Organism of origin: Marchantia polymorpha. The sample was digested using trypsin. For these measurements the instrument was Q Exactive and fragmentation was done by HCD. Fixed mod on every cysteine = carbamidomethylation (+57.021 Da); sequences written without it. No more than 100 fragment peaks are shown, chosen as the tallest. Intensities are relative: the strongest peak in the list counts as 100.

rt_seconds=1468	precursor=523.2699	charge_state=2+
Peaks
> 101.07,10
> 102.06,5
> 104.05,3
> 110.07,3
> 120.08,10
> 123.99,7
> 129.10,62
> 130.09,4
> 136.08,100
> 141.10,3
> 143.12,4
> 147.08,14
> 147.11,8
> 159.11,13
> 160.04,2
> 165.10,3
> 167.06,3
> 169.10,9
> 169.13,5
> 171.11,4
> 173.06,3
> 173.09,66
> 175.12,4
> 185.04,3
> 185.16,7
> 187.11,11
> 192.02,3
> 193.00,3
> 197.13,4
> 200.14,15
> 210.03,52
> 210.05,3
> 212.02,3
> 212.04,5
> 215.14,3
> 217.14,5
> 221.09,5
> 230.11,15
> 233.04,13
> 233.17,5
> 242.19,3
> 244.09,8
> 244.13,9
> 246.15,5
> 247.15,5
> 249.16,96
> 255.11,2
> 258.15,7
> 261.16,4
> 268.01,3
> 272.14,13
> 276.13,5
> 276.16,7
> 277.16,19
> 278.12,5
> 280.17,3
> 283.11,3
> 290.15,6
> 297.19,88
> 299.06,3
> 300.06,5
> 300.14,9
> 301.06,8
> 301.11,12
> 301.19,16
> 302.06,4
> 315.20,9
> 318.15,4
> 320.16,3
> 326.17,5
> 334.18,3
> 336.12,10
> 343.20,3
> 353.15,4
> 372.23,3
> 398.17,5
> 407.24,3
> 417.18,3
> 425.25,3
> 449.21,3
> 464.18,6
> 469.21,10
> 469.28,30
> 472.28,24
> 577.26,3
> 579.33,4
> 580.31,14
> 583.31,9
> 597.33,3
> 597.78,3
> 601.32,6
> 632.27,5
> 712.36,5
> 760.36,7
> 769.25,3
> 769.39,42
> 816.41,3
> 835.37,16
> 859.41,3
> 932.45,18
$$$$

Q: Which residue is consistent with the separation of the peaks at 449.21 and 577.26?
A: That is a gap of 128.05, so it matches glutamine (Q) (residue mass 128.06).

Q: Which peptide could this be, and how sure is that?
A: IYGDQPAKPG
Assignment confidence: 0.99

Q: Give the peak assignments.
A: Imm-Q (101.07); Imm-Y (136.08); y2 (173.09); a2 (249.16); b2 (277.16); int(PAK) (297.19); int(GDQ) (301.11); y3 (301.19); b3 (334.18); int(YGD) (336.12); y4 (372.23); int(GDQP) (398.17); int(QPAK) (425.25); b4 (449.21); int(YGDQ) (464.18); y5 (469.28); b5 (577.26); y6-NH3 (580.31); y6 (597.33); y7 (712.36); y8 (769.39); y9 (932.45)